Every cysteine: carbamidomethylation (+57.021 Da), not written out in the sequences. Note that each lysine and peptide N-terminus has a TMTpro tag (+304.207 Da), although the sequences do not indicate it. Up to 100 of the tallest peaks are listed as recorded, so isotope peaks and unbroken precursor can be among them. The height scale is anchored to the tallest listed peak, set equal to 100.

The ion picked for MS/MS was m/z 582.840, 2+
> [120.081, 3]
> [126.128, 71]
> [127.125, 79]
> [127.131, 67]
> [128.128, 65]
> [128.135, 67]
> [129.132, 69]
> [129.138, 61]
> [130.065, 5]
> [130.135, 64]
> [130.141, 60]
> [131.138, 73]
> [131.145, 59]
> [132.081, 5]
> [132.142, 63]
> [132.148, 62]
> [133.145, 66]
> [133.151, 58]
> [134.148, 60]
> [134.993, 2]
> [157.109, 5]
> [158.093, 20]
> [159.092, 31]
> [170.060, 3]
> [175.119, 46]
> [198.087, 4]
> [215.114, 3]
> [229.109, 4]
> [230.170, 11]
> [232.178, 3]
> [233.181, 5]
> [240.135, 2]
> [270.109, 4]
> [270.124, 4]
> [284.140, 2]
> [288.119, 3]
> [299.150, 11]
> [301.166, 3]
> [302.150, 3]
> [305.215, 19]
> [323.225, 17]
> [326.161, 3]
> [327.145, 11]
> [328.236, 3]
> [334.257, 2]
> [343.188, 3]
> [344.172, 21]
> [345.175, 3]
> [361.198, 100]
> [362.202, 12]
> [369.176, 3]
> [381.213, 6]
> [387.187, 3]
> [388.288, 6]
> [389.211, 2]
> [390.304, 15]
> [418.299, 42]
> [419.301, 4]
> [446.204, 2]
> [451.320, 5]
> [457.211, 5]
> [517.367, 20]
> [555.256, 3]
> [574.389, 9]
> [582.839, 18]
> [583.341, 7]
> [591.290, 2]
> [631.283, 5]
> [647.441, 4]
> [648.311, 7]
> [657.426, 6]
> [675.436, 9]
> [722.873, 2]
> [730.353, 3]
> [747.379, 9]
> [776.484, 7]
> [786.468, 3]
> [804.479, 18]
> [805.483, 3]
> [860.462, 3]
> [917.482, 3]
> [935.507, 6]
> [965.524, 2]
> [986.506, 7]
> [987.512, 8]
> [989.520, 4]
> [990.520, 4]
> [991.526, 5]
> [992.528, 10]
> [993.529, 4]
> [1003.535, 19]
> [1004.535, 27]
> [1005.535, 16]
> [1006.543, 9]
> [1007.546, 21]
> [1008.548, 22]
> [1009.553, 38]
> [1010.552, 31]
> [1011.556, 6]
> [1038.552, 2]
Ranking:
1. LVGTEWR - very high
Modified residues: only the fixed ones
Calculated monoisotopic mass: 1163.6623 Da
Share of listed intensity explained: 79%
Cleavages seen: 6 of 6
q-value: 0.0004
Species: Mus musculus
Observed mass: 1163.665 Da
Assignments: y2 at 361.198 | reporter at 127.125 | reporter at 131.138 | reporter at 126.128 | reporter at 129.132 | reporter at 127.131 | reporter at 128.135 | reporter at 133.145 | reporter at 128.128 | reporter at 130.135 | reporter at 132.142 | reporter at 132.148 | reporter at 129.138 | reporter at 130.141 | reporter at 134.148 | reporter at 131.145 | reporter at 133.151 | y1 at 175.119 | b1 at 418.299 | immonium W at 159.092 | y2-NH3 at 344.172 | y1-NH3 at 158.093 | b2 at 517.367 | whole tag at 305.215 | parent(2+) at 582.839 | b5 at 804.479 | a1 at 390.304 | y2 M+1 at 362.202 | b3 at 574.389 | b4 at 675.436 | y6 at 747.379 | a5 at 776.484 | parent(2+) M+1 at 583.341 | y5 at 648.311 | b4-H2O at 657.426 | y1-H2O at 157.109 | y5-NH3 at 631.283 | a4 at 647.441 | internal-GTE-H2O at 270.109 | b1 M+1 at 419.301 | b5-H2O at 786.468 | b5 M+1 at 805.483 | internal-VGTE at 387.187 | y6-NH3 at 730.353 | internal-GTE at 288.119 | y2-NH3 M+1 at 345.175 | y2-H2O at 343.188 | y4 at 591.290

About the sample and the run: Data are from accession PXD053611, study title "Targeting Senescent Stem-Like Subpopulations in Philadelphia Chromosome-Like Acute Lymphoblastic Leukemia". Organism of origin: Mus musculus. Recorded for this sample: run type: fraction series; material: leukemia cells from xenograft; health: CRLF2-rearranged Ph-like B-cell acute lymphoblastic leukemia; treatment: ruxolitinib in vivo; extract: TiO2 phosphopeptide enrichment; mixed channels: ruxolitinib 0, 3, 7, 28, 56 days in two xenograft models; fraction: 17. Digestion was done with trypsin. For these measurements the instrument was Q Exactive HF and fragmentation was done by HCD.